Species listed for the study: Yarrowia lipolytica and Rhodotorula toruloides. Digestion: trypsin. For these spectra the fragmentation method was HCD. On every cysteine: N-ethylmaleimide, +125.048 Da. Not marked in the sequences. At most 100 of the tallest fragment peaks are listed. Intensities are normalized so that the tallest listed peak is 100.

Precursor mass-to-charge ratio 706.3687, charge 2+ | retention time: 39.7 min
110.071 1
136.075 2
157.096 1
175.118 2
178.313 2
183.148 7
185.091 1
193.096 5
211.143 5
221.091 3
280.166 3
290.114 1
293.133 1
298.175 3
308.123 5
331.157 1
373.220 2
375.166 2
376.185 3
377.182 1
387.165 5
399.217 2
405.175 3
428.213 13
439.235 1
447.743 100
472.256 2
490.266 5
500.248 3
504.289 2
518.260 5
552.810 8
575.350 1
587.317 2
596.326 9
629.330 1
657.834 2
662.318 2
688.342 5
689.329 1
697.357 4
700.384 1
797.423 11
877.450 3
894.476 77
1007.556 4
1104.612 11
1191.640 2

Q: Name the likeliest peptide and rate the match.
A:
  GYSPLPPAQQPTR (0.99)

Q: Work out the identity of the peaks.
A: 136.075 (immonium Y) | 157.096 (int. SP-CO) | 175.118 (y1) | 183.148 (int. PL-CO) | 185.091 (int. SP) | 193.096 (a2) | 211.143 (int. PL) | 221.091 (b2) | 280.166 (int. SPL-H2O) | 290.114 (b3-H2O) | 298.175 (int. SPL) | 308.123 (b3) | 373.220 (y3) | 377.182 (a4) | 387.165 (b4-H2O) | 399.217 (y7^2) | 405.175 (b4) | 447.743 (y8^2) | 490.266 (a5) | 500.248 (b5-H2O) | 504.289 (y9^2) | 518.260 (b5) | 552.810 (y10^2) | 587.317 (y11-H2O^2) | 596.326 (y11^2) | 629.330 (y5) | 697.357 (p-H2O^2) | 797.423 (y7) | 877.450 (y8-NH3) | 894.476 (y8) | 1007.556 (y9) | 1104.612 (y10) | 1191.640 (y11)

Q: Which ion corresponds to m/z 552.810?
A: The peak at m/z 552.810 belongs to y10^2, i.e. the last 10 residues (PLPPAQQPTR), charge 2+.

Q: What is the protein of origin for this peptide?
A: Vesicular-fusion protein SEC18 (FGENESH: predicted gene_17.193, A0A0K3CPB9, Rhodotorula toruloides), residues 19 to 31 (shared; other genes: 1).